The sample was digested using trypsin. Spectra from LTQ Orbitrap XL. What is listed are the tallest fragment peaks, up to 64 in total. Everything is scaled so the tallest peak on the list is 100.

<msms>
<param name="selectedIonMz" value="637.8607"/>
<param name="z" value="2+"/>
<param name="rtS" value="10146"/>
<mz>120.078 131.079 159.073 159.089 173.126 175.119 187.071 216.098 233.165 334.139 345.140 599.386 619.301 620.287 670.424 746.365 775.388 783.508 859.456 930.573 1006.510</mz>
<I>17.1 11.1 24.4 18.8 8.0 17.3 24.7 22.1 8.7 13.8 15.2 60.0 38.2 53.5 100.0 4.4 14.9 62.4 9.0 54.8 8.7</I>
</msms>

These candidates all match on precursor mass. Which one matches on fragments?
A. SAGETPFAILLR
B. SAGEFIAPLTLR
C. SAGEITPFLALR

B
Looking at matched b and y ions, we get 4 for A, 7 for B and 4 for C.

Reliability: 99%
Fragment ions:
| m/z | ion |
|---|---|
| 120.08 | imm F |
| 131.08 | a2+ |
| 175.12 | y1+ |
| 187.07 | int. GE |
| 216.10 | b3+ |
| 334.14 | int. GEF |
| 345.14 | b4+ |
| 599.39 | y5+ |
| 670.42 | y6+ |
| 783.51 | y7+ |
| 930.57 | y8+ |